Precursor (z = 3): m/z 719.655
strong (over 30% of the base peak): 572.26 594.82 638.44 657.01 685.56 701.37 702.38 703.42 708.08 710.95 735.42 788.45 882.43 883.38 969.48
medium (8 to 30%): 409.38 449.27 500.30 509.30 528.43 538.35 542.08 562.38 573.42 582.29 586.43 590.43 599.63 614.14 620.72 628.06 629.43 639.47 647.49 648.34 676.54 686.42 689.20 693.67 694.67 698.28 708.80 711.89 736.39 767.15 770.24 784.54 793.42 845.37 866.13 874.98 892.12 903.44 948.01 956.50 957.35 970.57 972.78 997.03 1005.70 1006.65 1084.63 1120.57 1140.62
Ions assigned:
y3: 409.38
b10++: 509.30
y4: 572.26
y4 M+1: 573.42
b12++: 594.82
y10++: 599.63
b13-H2O++: 629.43
b13++: 638.44
y11++: 657.01
y12++: 685.56
b6: 701.37
y5: 735.42
y5 M+1: 736.39
b7: 788.45
b15++: 793.42
b8: 845.37
b16++: 874.98
y6: 882.43
b17++: 956.50
y7: 969.48
y7 M+1: 970.57
b18-H2O++: 997.03
y9: 1140.62
Sequence: NVRDESSGN[+0.9840]GGNSFYYYVK
Match confidence: 85%
Close rivals: NVRDESSGNGGN[+0.9840]SFYYYVK (5%)
Modified residues: deamidation on N9
Elemental formula: C94H133N25O34
Share of listed intensity explained: 45%
Bonds covered: 11 of 18
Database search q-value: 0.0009
Precursor neutral mass: 2155.943 Da

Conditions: Organisms in this study: Bathymodiolus thermophilus and Bathymodiolus azoricus. Experimental condition: material: gill tissue. Proteins were cut into peptides with trypsin. Expect fragment mass errors of up to 0.5 m/z.